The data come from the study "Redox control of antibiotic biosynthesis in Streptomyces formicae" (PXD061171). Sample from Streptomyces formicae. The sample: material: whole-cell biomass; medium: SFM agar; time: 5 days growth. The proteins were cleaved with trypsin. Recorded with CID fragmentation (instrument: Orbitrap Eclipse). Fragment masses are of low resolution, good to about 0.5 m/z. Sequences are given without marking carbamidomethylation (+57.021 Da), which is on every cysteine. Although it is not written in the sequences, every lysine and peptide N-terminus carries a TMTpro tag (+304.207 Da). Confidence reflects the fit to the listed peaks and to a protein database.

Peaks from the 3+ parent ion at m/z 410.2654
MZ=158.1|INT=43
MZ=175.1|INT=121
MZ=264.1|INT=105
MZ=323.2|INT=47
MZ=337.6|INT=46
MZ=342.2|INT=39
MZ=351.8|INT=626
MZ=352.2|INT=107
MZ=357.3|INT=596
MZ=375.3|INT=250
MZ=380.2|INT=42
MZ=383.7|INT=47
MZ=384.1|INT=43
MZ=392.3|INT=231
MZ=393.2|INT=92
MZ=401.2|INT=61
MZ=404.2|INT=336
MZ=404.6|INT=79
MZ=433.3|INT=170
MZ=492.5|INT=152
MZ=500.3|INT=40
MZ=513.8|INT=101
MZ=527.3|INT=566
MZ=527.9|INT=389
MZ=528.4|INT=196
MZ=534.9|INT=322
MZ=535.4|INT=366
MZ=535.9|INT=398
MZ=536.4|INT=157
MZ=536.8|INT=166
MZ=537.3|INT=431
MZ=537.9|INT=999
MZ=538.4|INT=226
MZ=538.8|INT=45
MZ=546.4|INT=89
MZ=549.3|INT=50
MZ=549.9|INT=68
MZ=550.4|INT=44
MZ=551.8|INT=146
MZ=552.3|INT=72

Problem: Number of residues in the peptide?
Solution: Residue count: 9.

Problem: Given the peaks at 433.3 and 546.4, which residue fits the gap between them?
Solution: Peak-to-peak difference 113.1; matches leucine or isoleucine (L/I), residue mass 113.1.

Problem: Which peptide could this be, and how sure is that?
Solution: GALRPALAR
P(correct): 0.98

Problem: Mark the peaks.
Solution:
175.1	y(1)+
527.3	y(5)+
264.1	y(5)++
433.3	b(2)+
546.4	b(3)+
351.8	b(4)++
492.5	b(7)++
527.9	b(8)++
158.1	y(1)-NH3+

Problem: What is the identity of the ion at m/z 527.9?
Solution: m/z 527.9 is labelled b(8)++, which refers to the first 8 residues (GALRPALA), charge 2+.

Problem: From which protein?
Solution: Multifunctional fusion protein (accA, A0A291QIQ9), residues 278 to 286.